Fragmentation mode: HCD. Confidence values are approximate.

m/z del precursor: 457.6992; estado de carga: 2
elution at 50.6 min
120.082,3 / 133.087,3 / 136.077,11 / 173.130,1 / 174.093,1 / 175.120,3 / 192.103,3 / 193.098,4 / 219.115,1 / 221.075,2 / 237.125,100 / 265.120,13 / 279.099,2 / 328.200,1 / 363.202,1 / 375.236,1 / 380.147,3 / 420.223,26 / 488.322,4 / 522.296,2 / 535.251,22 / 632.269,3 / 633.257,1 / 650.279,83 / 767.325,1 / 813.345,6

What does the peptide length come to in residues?
A total of 8 residues.

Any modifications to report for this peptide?
None.

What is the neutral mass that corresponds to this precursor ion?
A neutral mass of 913.384 Da follows from (m/z − 1.00728) × 2.

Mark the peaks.
175.120 -> y1 +R; 363.202 -> y3 +ST; 420.223 -> y4 +G; 535.251 -> y5 +D; 650.279 -> y6 +D; 813.345 -> y7 +Y; 265.120 -> b2 +TY; 380.147 -> b3 +D; 632.269 -> y6-H2O; 633.257 -> y6-NH3; 237.125 -> a2; 279.099 -> YD internal; 136.077 -> imm. Y

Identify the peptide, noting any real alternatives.
TYDDGSTR, 99%

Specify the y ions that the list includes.
y1, y3, y4, y5, y6 and y7.